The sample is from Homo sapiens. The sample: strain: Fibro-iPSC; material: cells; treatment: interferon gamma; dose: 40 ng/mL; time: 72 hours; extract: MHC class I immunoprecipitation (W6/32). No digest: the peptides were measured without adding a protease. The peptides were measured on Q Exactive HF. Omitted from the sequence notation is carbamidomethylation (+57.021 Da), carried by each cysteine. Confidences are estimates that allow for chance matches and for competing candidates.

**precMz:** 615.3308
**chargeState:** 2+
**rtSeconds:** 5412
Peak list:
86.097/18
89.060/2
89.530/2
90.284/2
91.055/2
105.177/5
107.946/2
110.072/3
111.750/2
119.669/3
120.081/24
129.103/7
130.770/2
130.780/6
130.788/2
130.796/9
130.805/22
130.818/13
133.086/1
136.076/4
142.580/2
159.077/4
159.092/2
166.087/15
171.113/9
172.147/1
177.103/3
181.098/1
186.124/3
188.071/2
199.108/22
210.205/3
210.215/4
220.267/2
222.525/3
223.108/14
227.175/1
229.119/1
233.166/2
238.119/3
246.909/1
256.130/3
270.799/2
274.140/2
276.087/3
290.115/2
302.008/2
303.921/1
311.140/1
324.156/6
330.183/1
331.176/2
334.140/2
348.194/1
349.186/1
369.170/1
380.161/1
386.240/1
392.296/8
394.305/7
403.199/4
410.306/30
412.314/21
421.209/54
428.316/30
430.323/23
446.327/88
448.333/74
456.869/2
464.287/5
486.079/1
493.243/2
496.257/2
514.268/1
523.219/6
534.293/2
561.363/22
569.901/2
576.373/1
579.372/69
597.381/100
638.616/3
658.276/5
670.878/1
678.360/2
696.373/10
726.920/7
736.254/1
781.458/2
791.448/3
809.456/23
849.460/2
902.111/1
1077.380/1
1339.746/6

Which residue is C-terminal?
F, phenylalanine.

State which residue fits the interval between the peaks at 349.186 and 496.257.
The interval measures 147.071 and matches phenylalanine (F), residue mass 147.068.

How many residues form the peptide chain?
Peptide length = 11 residues.

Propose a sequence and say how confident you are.
GKYFSLIPTGF
Estimated confidence: 0.99

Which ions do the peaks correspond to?
86.097 (L/I immonium); 120.081 (F immonium); 136.076 (Y immonium); 166.087 (y1); 186.124 (b2); 223.108 (y2); 238.119 (int PTG-H2O); 256.130 (int PTG); 324.156 (y3); 330.183 (int FSL-H2O); 331.176 (b3-H2O); 348.194 (int FSL); 349.186 (b3); 403.199 (y4-H2O); 421.209 (y4); 496.257 (b4); 534.293 (y5); 678.360 (b6-H2O); 696.373 (b6); 781.458 (a7); 791.448 (b7-H2O); 809.456 (b7)